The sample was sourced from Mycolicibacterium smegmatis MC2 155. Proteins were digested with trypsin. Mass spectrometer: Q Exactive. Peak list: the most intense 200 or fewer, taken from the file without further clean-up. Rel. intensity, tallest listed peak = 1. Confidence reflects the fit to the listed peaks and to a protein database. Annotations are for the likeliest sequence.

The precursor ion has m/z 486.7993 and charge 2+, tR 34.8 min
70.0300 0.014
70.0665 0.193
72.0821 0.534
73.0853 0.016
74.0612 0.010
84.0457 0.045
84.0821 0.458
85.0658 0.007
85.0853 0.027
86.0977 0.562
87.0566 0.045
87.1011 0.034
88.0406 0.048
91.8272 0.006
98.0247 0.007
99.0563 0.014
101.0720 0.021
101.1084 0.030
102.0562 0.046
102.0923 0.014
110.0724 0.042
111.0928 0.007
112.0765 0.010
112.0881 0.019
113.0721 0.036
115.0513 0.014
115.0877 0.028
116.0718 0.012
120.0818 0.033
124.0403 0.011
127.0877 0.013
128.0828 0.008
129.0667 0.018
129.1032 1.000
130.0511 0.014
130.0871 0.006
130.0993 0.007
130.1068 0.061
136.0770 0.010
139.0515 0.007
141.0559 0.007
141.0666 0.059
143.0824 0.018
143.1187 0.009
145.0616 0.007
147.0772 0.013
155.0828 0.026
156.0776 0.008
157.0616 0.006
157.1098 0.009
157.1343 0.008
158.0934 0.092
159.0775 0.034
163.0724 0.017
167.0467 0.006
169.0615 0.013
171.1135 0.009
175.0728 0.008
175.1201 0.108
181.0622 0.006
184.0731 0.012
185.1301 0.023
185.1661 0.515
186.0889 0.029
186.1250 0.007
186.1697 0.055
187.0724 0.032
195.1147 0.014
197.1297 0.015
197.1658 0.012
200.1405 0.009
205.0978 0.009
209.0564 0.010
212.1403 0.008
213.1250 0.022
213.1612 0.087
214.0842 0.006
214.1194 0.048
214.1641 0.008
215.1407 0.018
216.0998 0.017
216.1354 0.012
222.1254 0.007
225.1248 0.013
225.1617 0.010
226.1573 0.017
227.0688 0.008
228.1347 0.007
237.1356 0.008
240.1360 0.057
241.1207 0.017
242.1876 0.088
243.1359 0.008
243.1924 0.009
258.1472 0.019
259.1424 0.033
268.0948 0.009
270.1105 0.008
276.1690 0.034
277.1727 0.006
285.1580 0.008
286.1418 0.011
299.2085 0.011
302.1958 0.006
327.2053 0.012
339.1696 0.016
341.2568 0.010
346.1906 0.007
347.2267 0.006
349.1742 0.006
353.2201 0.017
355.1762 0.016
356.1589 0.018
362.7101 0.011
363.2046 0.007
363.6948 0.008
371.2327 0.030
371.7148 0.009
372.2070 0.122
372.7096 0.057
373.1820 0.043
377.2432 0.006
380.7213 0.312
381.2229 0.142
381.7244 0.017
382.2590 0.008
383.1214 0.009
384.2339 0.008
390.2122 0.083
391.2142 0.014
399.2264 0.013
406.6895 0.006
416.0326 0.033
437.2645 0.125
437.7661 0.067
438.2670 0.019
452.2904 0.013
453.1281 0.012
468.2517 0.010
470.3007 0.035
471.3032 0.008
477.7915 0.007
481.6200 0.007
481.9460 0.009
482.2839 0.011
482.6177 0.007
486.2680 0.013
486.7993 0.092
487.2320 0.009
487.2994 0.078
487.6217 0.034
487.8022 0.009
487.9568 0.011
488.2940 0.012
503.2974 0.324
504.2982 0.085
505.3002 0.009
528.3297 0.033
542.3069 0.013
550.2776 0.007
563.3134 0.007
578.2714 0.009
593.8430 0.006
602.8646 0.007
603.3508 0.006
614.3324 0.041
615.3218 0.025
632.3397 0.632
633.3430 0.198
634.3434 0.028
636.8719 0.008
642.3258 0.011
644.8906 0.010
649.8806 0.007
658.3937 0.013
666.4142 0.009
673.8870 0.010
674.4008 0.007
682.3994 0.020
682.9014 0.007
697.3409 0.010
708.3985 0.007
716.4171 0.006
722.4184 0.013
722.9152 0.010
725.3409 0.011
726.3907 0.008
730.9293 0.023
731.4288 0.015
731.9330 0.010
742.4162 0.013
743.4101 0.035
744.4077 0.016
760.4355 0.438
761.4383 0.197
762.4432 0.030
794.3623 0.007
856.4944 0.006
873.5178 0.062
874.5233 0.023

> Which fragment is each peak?
y1 = 175.1201; y2 = 276.1690; y3 = 390.2122; y4 = 503.2974; y5 = 632.3397; y6 = 760.4355; y6^2+ = 380.7213; y7 = 873.5178; y7^2+ = 437.2645; b2 = 213.1612; b3 = 341.2568; b4 = 470.3007; y1-18 = 157.1098; y1-17 = 158.0934; y2-17 = 259.1424; y3-17 = 373.1820; y5-18 = 614.3324; y6-17 = 743.4101; y6-18^2+ = 371.7148; y6-17^2+ = 372.2070; y7-17 = 856.4944; b4-18 = 452.2904; a2 = 185.1661; p-18^2+ = 477.7915; p^2+ = 486.7993; internal IN-28 = 200.1405; internal EI-28 = 215.1407; internal NT = 216.0998; internal EI-18 = 225.1248; internal IN = 228.1347; internal KE-18 = 240.1360; internal LK = 242.1876; internal EI = 243.1359; internal KE = 258.1472; internal LKE-18 = 353.2201; internal LKE = 371.2327; imm V = 72.0821; imm T = 74.0612; imm E-18 = 84.0457; imm K-17 = 84.0821; imm L/I = 86.0977; imm N = 87.0566; imm K = 101.1084; imm E = 102.0562; imm R-17 = 112.0881; imm V isotope = 73.0853; imm K-17 isotope = 85.0853; imm L/I isotope = 87.1011; a2 isotope = 186.1697; b2 isotope = 214.1641; internal LK isotope = 243.1924; y2 isotope = 277.1727; y6-17^2+ isotope = 372.7096; y6^2+ isotope = 381.2229; y6^2+ 2nd isotope = 381.7244; y3 isotope = 391.2142; y7^2+ isotope = 437.7661; y7^2+ 2nd isotope = 438.2670; b4 isotope = 471.3032; p^2+ isotope = 487.2994; p^2+ 2nd isotope = 487.8022; y4 isotope = 504.2982; y4 2nd isotope = 505.3002; y5 isotope = 633.3430; y5 2nd isotope = 634.3434; y6-17 isotope = 744.4077; y6 isotope = 761.4383; y6 2nd isotope = 762.4432; y7 isotope = 874.5233

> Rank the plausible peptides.
VLKEINTR (99%)

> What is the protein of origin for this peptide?
ATP-dependent Clp protease ATP-binding subunit ClpC1 (clpC1, A0R574), residues 272 to 279.

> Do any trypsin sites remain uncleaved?
1 in total, after K3.